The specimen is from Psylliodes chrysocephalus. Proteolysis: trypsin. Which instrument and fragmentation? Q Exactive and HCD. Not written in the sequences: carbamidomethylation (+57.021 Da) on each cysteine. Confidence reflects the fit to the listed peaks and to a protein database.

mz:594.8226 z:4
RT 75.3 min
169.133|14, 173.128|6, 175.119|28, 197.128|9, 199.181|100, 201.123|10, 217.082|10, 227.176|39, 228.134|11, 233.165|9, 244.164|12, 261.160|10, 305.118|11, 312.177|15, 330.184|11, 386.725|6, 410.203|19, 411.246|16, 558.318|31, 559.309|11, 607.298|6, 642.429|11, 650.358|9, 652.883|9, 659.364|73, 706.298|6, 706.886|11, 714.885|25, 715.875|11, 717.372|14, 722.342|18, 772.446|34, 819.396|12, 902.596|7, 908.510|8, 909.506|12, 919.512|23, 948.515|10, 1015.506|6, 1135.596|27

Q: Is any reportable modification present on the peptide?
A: Negative.

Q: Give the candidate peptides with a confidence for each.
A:
1. LLIDLHNEPPVSEFLTFVHR (very strong)

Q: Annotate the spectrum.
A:
m/z 169.133: internal PV-CO
m/z 175.119: y1
m/z 197.128: internal PV
m/z 199.181: a2
m/z 217.082: internal SE
m/z 227.176: b2
m/z 233.165: internal FL-CO
m/z 261.160: internal FL
m/z 312.177: y2
m/z 330.184: y5²⁺
m/z 386.725: y6²⁺
m/z 411.246: y3
m/z 558.318: y4
m/z 659.364: y5
m/z 714.885: y12²⁺
m/z 717.372: y18³⁺
m/z 772.446: y6
m/z 919.512: y7
m/z 948.515: b8
m/z 1135.596: y9

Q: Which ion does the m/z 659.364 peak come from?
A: m/z 659.364 is y5: the last 5 residues (TFVHR), charge 1+.

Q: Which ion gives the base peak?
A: m/z 199.181 is labelled a2, which refers to the first 2 residues (LL), charge 1+, minus CO.

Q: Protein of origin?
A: Huntingtin (PSYICH_LOCUS15683, A0A9P0DB25), residues 1650 to 1669.